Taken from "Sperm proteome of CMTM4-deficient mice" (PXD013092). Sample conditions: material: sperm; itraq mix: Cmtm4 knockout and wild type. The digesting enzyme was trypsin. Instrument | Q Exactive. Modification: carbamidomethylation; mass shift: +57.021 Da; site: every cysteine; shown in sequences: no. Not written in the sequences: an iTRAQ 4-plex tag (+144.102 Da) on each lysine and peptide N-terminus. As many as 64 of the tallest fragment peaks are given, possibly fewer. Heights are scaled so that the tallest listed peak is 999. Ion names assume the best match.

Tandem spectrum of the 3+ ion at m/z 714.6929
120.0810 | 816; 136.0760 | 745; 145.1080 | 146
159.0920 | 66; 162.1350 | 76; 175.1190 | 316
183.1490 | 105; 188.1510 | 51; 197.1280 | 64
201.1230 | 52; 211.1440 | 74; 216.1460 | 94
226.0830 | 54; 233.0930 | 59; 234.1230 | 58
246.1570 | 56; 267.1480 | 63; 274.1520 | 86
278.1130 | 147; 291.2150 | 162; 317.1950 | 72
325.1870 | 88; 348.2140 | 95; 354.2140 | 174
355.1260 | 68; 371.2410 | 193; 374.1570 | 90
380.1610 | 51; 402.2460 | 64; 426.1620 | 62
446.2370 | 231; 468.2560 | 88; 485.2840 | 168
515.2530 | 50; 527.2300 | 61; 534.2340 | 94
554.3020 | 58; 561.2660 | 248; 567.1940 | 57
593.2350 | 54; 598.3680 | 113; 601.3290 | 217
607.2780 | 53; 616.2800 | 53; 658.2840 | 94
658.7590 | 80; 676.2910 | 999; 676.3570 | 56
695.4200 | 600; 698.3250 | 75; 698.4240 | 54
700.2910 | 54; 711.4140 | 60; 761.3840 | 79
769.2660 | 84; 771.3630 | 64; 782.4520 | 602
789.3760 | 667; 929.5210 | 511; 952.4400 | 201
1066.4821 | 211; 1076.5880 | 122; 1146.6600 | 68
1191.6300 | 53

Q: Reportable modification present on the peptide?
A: Yes. To report: deamidation on N4.

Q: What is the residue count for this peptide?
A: Its length is 17 residues.

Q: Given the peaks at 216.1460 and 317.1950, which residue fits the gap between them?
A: It works out to 101.0490, which fits threonine (T) (residue mass 101.0477).

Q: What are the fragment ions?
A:
175.1190 y(1)
371.2410 y(3)
485.2840 y(4)
598.3680 y(5)
695.4200 y(6)
348.2140 y(6)++
782.4520 y(7)
929.5210 y(8)
1076.5880 y(9)
216.1460 b(1)
317.1950 b(2)
446.2370 b(3)
561.2660 b(4)
676.2910 b(5)
789.3760 b(6)
952.4400 b(7)
1066.4821 b(8)
354.2140 y(3)-NH3
468.2560 y(4)-NH3
658.2840 b(5)-H2O
771.3630 b(6)-H2O
188.1510 a(1)
761.3840 a(6)
183.1490 PL-CO internal
197.1280 PV internal
211.1440 PL internal
278.1130 YN internal
325.1870 PLN internal
120.0810 imm. F
136.0760 imm. Y
145.1080 intact tag

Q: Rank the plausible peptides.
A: ATEN(deam)DIYNFFSPLNPVR
Posterior probability: 99%

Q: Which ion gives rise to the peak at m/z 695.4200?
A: What appears at m/z 695.4200 is y(6), namely the last 6 residues (PLNPVR), charge 1+.

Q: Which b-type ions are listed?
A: b1, b2, b3, b4, b5, b6, b7 and b8.